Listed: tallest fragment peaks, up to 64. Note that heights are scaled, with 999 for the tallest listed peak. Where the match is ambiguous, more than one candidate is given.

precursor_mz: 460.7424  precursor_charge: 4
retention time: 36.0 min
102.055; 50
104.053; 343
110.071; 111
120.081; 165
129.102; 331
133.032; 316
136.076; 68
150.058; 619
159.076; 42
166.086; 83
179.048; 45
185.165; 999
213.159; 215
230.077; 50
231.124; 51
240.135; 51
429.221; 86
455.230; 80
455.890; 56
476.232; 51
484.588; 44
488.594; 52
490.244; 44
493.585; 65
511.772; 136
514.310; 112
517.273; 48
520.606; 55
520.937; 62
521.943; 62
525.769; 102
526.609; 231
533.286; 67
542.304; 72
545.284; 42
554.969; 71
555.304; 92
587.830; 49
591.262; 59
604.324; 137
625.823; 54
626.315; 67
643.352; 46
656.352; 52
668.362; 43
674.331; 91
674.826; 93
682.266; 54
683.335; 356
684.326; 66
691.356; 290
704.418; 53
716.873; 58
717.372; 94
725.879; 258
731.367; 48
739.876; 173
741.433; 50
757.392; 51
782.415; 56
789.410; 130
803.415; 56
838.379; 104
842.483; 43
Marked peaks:
  104.05 imm. M
  110.07 imm. H
  150.06 y1
  159.08 internal TG
  185.17 a2
  213.16 b2
  230.08 internal DN
  429.22 internal SARN
  488.59 b14^3+
  525.77 b10^2+
  526.61 b15^3+
  533.29 y4
  604.32 y5
  674.33 y6-NH3
  691.36 y6
  789.41 b15^2+
  803.42 b7-H2O
First choice: VIDNNKHTGAVSARNIM (very strong)
PTMs: none | Elemental formula: C76H130N26O25S | Theoretical neutral mass: 1838.9421 Da | Mass error: -0.9 ppm | Intensity explained: 46% | Cleavages seen: 8 of 16 | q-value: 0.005 | Protein: Cold shock domain-containing protein E1 (CSDE1, O75534) | Protein positions: 161-177 | Taxon: Homo sapiens | Order not shown by the fragments: V1-I2, D3-A10

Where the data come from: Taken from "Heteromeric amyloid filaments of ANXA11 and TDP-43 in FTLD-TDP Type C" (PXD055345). Source organism: Homo sapiens. Digestion was done with chymotrypsin. Instrument = Q Exactive Plus; fragmentation = HCD.